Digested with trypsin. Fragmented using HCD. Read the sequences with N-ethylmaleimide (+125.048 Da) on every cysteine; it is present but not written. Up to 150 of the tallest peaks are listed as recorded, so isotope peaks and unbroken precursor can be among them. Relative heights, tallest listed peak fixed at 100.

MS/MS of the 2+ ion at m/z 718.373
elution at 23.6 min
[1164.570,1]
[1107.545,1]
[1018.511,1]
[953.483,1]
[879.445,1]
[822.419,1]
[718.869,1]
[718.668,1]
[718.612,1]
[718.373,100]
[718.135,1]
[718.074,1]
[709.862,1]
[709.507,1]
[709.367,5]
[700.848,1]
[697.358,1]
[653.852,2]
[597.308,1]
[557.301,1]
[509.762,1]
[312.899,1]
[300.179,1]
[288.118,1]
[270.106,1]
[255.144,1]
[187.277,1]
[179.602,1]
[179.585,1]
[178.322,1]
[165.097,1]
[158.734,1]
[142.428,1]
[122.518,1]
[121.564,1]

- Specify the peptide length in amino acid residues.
  Residues: 16.

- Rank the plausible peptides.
  ESALRGPGAGGPGGPR
Confidence: 0.99

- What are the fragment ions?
  p++: 718.373
p-H2O++: 709.367
y15++: 653.852
y11+: 879.445
p++ isotope: 718.869
y10+: 822.419
b5+: 557.301
y12-NH3+: 1018.511
b14+: 1164.570
y2-NH3+: 255.144
b11+: 953.483
b3+: 288.118
b13+: 1107.545
b3-H2O+: 270.106
y12-NH3++: 509.762
y7+: 597.308